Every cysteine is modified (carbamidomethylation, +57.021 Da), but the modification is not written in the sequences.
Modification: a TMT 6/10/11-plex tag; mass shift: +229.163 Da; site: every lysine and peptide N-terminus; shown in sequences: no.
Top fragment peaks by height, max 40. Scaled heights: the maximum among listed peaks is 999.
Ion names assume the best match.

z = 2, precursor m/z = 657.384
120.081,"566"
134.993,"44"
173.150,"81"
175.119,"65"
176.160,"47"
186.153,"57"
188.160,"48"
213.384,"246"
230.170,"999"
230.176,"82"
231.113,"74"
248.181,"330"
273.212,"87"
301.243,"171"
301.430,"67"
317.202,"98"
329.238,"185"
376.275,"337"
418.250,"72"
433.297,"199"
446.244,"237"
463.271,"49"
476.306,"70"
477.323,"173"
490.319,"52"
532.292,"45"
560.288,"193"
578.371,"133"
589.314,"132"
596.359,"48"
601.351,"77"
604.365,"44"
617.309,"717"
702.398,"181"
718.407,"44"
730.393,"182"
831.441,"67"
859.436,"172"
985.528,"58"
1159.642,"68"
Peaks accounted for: y1 at 376.275, y2 at 433.297, y3 at 596.359, y6 at 985.528, b1 at 329.238, b2 at 476.306, b3 at 604.365, b4 at 718.407, a1 at 301.243, immonium F at 120.081, tag ion at 230.170
Peptide call: VFQNYGK, 0.99
Share of listed intensity explained: 41%
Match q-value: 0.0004
Organism: Mus musculus
Observed mass: 1312.753 Da

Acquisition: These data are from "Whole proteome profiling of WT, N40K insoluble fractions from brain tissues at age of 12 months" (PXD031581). The sample was sourced from Mus musculus. Recorded for this sample: run type: fraction series; material: hippocampus; time: 12 months of age; extract: RIPA-insoluble fraction (8 M urea, 2% SDS); tmt mix: wild type and N40K transgenic; fraction: 29. Proteins were subjected to digestion with trypsin. Acquisition details: instrument Q Exactive HF, fragmentation HCD.